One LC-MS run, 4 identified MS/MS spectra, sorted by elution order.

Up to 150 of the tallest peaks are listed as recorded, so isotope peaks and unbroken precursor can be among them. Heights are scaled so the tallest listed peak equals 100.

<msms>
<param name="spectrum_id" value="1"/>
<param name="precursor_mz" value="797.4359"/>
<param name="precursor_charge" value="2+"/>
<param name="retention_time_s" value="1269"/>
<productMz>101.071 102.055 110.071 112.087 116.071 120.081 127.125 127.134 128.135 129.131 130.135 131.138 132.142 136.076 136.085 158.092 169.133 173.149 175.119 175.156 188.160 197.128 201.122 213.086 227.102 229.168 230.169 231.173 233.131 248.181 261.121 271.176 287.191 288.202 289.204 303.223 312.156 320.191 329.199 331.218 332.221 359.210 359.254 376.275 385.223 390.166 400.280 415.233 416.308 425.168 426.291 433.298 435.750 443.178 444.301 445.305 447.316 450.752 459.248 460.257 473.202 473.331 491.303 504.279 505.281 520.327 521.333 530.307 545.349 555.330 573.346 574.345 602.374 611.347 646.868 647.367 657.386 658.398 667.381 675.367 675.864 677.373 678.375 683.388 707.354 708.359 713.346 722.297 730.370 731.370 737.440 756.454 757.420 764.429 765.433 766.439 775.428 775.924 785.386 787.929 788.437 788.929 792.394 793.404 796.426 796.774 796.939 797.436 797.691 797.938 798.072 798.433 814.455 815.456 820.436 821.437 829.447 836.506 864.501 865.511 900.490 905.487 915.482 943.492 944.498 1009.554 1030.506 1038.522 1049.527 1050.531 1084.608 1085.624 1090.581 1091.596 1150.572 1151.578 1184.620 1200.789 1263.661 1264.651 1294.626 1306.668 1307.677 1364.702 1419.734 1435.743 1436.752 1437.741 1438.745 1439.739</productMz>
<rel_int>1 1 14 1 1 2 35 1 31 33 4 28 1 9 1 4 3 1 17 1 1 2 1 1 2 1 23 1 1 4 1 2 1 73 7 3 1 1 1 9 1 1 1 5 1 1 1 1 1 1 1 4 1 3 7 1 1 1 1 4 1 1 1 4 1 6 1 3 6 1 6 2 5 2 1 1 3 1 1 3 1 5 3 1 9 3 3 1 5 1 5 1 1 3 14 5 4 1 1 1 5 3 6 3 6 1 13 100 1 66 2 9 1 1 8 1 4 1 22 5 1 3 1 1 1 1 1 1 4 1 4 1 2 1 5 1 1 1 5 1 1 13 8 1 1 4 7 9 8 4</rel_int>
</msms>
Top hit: [TMT6plex]-TLTGYVPETDIR (prob. 0.99)
Modified residues: a TMT 6/10/11-plex tag on the N-terminus | Molecular formula: C68[13C]4H117N16[15N]O23 | Intensity explained: 73% | Neutral mass: 1592.857 Da | Order not fixed by the main ion series: P7-E8, T9-D10
Assigned peaks: imm(E) = 102.055 | imm(R-17) = 112.087 | reporter ion = 127.125 | reporter ion = 127.134 | reporter ion = 128.135 | reporter ion = 129.131 | reporter ion = 130.135 | reporter ion = 131.138 | reporter ion 13C = 132.142 | imm(Y) = 136.076 | y1-17 = 158.092 | internal VP-28 = 169.133 | y1 = 175.119 | internal VP = 197.128 | internal PE = 227.102 | intact tag = 230.169 | intact tag 13C = 231.173 | y2-17 = 271.176 | y2 = 288.202 | y2 13C = 289.204 | a1 = 303.223 | b1 = 331.218 | b1 13C = 332.221 | y3-18 = 385.223 | a2 = 416.308 | b2-18 = 426.291 | internal PETD = 443.178 | b2 = 444.301 | b2 13C = 445.305 | y4 = 504.279 | y4 13C = 505.281 | b3 = 545.349 | b4 = 602.374 | y6-17 = 713.346 | y6 = 730.370 | y6 13C = 731.370 | a5 = 737.440 | b5 = 765.433 | b5 13C = 766.439 | parent-18(2+) = 788.437 | parent-17(2+) = 788.929 | parent(2+) = 797.436 | parent(2+) 13C = 797.938 | parent(2+) 13C2 = 798.433 | y7 = 829.447 | a6 = 836.506 | b6 = 864.501 | b6 13C = 865.511 | y9 = 1049.527 | y9 13C = 1050.531 | y10 = 1150.572 | y10 13C = 1151.578 | y11 = 1263.661 | b10 = 1306.668 | b10 13C = 1307.677
Likely co-fragmented peptide: [TMT6plex]-FGTGDIPYEM[Oxidation]YNVHSGK[TMT6plex] [z=3] - y1 = 376.275 | y2 = 433.298 | y3 = 520.327 | y4 = 657.386 | b5 = 707.354 | y5 = 756.454 | b6 = 820.436

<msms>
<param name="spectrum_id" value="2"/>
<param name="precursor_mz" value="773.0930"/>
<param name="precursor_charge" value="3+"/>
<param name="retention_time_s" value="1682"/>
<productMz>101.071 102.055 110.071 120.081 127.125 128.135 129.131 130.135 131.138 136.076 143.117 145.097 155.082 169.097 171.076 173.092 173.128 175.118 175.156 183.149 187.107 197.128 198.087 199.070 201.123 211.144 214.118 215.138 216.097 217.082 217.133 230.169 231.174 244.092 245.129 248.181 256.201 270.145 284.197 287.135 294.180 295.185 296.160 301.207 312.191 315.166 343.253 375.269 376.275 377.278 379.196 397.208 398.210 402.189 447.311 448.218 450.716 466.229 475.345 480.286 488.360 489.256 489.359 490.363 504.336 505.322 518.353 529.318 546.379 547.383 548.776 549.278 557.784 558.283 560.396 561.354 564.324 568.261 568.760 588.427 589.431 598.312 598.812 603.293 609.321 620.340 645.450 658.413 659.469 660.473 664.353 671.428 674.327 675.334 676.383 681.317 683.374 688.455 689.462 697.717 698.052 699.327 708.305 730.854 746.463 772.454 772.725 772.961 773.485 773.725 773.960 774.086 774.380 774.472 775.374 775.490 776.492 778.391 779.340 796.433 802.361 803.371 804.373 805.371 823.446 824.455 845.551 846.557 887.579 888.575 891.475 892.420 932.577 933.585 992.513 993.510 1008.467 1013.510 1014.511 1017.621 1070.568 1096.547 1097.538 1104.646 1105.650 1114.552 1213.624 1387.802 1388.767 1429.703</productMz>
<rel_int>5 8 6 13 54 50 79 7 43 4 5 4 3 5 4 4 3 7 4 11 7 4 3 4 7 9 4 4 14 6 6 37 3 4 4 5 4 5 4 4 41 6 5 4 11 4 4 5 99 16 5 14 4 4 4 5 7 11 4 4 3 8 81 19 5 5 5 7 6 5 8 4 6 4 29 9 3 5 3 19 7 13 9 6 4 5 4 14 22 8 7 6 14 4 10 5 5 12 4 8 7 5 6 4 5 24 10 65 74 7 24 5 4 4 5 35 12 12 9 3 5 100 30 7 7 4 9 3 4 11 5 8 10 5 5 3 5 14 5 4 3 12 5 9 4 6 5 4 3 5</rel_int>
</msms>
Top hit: [TMT6plex]-SGDNAEPLTVSEISQALK[TMT6plex] (prob. 0.99)
Modified residues: a TMT 6/10/11-plex tag on the N-terminus and a TMT 6/10/11-plex tag on K18 | Molecular formula: C94[13C]8H171N23[15N]2O35 | Intensity explained: 57% | Source protein: Exodeoxyribonuclease 7 large subunit (xseA, A0A3T1CF67) | Neutral mass: 2316.257 Da | Order not fixed by the main ion series: S1-D3, P7-L8
Assigned peaks: imm(Q) = 101.071 | imm(E) = 102.055 | reporter ion = 127.125 | reporter ion = 128.135 | reporter ion = 129.131 | reporter ion = 130.135 | reporter ion = 131.138 | internal VS-18 = 169.097 | internal TV-28 = 173.128 | internal PL-28 = 183.149 | internal VS = 187.107 | internal LT-18 = 197.128 | internal SQ-18 = 198.087 | internal SE-18 = 199.070 | internal TV = 201.123 | internal PL = 211.144 | internal LT = 215.138 | internal SQ = 216.097 | internal SE = 217.082 | intact tag = 230.169 | intact tag 13C = 231.174 | internal SQA = 287.135 | internal PLT-18 = 294.180 | internal PLT-18 13C = 295.185 | internal PLT = 312.191 | y1 = 376.275 | y1 13C = 377.278 | b3 = 489.256 | y2 = 489.359 | y2 13C = 490.363 | y3 = 560.396 | b4 = 603.293 | y4-17 = 671.428 | b5 = 674.327 | b5 13C = 675.334 | y4 = 688.455 | y4 13C = 689.462 | a6 = 775.374 | y5 = 775.490 | y5 13C = 776.492 | b6 = 803.371 | b6 13C = 804.373 | b6 13C2 = 805.371 | y6 = 888.575 | b8 = 1013.510 | b8 13C = 1014.511 | y7 = 1017.621 | b9-18 = 1096.547 | y8 = 1104.646 | y8 13C = 1105.650 | b9 = 1114.552 | b10 = 1213.624 | b12 = 1429.703

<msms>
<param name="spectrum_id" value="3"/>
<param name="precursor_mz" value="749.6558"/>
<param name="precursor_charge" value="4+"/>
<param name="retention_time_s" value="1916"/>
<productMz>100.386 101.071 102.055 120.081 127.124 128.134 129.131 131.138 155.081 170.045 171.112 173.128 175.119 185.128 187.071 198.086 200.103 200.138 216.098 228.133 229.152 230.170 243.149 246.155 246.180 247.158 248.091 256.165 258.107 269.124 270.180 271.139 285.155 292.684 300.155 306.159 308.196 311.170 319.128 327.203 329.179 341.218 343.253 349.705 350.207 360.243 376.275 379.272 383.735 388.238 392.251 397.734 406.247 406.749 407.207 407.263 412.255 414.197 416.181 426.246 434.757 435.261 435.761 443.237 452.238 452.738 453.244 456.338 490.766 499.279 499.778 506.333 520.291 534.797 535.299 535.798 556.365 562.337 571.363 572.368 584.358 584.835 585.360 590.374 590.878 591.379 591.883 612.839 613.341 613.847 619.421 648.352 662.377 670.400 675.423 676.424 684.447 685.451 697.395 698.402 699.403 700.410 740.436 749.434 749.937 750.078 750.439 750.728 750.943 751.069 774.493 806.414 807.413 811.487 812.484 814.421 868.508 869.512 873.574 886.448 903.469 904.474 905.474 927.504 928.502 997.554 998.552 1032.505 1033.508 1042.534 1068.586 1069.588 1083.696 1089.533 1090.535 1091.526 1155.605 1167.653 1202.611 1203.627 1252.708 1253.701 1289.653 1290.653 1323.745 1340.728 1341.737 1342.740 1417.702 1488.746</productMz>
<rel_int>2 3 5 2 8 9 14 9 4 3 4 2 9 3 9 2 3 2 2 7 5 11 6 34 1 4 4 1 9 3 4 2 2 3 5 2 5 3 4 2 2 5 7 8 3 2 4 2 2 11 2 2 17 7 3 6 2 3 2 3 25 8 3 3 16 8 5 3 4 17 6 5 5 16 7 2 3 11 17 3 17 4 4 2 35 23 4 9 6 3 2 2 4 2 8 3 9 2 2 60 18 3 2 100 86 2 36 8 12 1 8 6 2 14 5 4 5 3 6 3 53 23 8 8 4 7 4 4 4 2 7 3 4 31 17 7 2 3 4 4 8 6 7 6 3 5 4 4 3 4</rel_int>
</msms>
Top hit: [TMT6plex]-GTPVNIGEAVGVIAAQSIGEPGTQLTMR (prob. 0.99)
Modified residues: a TMT 6/10/11-plex tag on the N-terminus | Molecular formula: C126[13C]4H220N35[15N]O42S | Intensity explained: 40% | Source protein: DNA-directed RNA polymerase subunit beta' (rpoC, A0A3T1CE65) | Neutral mass: 2994.594 Da | Order not fixed by the main ion series: G1-T2, P3-V4, G11-V12, I13-A14, G22-T23
Assigned peaks: imm(Q) = 101.071 | imm(E) = 102.055 | reporter ion = 127.124 | reporter ion = 128.134 | reporter ion = 129.131 | reporter ion = 131.138 | y1 = 175.119 | internal AVG = 228.133 | intact tag = 230.170 | internal VGV = 256.165 | internal GEA = 258.107 | internal GVI = 270.180 | internal AAQ = 271.139 | internal NIG = 285.155 | internal IGE = 300.155 | y2 = 306.159 | internal PVN = 311.170 | internal VNI = 327.203 | internal QSI = 329.179 | internal GVIA = 341.218 | a2 = 360.243 | b2 = 388.238 | y3 = 407.207 | internal NIGE = 414.197 | y8-18(2+) = 443.237 | y8(2+) = 452.238 | y8(2+) 13C = 452.738 | y8(2+) 13C2 = 453.244 | y4 = 520.291 | a4 = 556.365 | b4 = 584.358 | b4 13C = 585.360 | y5 = 648.352 | b5 = 698.402 | b5 13C = 699.403 | b5 13C2 = 700.410 | y7 = 806.414 | y7 13C = 807.413 | b6 = 811.487 | b6 13C = 812.484 | b7 = 868.508 | b7 13C = 869.512 | y8-17 = 886.448 | y8 = 903.469 | y8 13C = 904.474 | y8 13C2 = 905.474 | b8 = 997.554 | b8 13C = 998.552 | y9 = 1032.505 | y9 13C = 1033.508 | b9 = 1068.586 | b9 13C = 1069.588 | y10 = 1089.533 | y10 13C = 1090.535 | b10 = 1167.653 | y11 = 1202.611 | y12 = 1289.653 | y12 13C = 1290.653 | b12 = 1323.745 | y13 = 1417.702 | y14 = 1488.746

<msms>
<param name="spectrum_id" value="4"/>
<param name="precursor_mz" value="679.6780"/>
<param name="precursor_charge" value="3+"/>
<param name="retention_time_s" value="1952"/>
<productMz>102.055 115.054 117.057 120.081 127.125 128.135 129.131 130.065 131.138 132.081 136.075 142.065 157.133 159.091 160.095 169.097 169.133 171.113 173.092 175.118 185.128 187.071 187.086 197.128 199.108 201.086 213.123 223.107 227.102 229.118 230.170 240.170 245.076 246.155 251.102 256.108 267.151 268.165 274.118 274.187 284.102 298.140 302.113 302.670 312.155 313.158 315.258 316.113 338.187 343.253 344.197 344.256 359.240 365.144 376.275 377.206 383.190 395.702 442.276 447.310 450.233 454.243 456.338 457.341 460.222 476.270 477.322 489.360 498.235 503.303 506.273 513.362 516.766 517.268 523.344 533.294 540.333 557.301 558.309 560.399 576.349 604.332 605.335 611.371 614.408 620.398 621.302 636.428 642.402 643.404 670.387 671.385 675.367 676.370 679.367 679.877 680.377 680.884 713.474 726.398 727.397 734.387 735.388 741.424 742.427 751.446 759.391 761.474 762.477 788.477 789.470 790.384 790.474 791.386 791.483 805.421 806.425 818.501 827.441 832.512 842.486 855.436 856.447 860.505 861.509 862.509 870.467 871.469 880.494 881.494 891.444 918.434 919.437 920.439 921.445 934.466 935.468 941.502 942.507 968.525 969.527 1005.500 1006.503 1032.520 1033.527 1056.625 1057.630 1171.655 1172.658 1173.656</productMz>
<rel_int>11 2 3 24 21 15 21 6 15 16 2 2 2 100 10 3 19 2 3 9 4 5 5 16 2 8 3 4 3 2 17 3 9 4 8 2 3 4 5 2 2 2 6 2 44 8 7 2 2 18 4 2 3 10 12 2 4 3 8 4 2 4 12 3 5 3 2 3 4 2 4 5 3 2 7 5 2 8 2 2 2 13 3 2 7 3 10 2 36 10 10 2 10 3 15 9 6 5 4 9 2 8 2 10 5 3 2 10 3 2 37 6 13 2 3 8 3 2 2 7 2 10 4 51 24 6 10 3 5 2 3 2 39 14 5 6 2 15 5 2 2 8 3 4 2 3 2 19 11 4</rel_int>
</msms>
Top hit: [TMT6plex]-M[Oxidation]VGAADEIAEAIDM[Oxidation]LAR (prob. 0.99)
Modified residues: a TMT 6/10/11-plex tag on the N-terminus, oxidation on M1 and oxidation on M14 | Molecular formula: C82[13C]4H146N21[15N]O30S2 | Intensity explained: 33% | Neutral mass: 2036.012 Da | Order not fixed by the main ion series: D6-E7
Assigned peaks: imm(E) = 102.055 | reporter ion = 127.125 | reporter ion = 128.135 | reporter ion = 129.131 | reporter ion = 131.138 | y1 = 175.118 | intact tag = 230.170 | y2 = 246.155 | y3 = 359.240 | b1 = 377.206 | y4-64 = 442.276 | b2 = 476.270 | y4 = 506.273 | b3 = 533.294 | b4-64 = 540.333 | y5-64 = 557.301 | y5-64 13C = 558.309 | b4 = 604.332 | b4 13C = 605.335 | b5-64 = 611.371 | y5 = 621.302 | y6-64 = 670.387 | y6-64 13C = 671.385 | b5 = 675.367 | b5 13C = 676.370 | b6-64 = 726.398 | b6-64 13C = 727.397 | y6 = 734.387 | y6 13C = 735.388 | y7-64 = 741.424 | y7-64 13C = 742.427 | y7 = 805.421 | y7 13C = 806.425 | b7-64 = 855.436 | b7-64 13C = 856.447 | y8-64 = 870.467 | y8-64 13C = 871.469 | a7 = 891.444 | b7 = 919.437 | b7 13C = 920.439 | b7 13C2 = 921.445 | y8 = 934.466 | y8 13C = 935.468 | y9-64 = 941.502 | y9-64 13C = 942.507 | b8-64 = 968.525 | b8-64 13C = 969.527 | y9 = 1005.500 | y9 13C = 1006.503 | b8 = 1032.520 | b8 13C = 1033.527

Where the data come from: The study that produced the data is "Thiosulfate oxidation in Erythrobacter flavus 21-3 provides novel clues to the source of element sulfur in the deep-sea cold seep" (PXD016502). The sample derives from Qipengyuania flava. The study asks how the cold-seep bacterium Erythrobacter flavus 21-3, which lacks the Sox complex, oxidises thiosulfate and makes zero-valent sulfur. TMT proteomics compared cells grown in 2216E medium with or without 40 mM thiosulfate, harvested at 18 h and 36 h, in three biological replicates. Candidate genes were then tested with knockout mutants. Cells lysed in 8 M urea with sonication, reduced, alkylated and digested with trypsin; TMT labelled; high-pH reversed-phase fractionation into 18 fractions; nanoLC-MS/MS on a Q Exactive Plus with an EASY-nLC 1000. Sample conditions: strain: 21-3; genome: CP032228; material: cells; genotype: wild type; medium: 2216E marine broth in artificial seawater. The proteins had been digested by trypsin. The fragmentation method was HCD, and the measurements were made on Q Exactive Plus.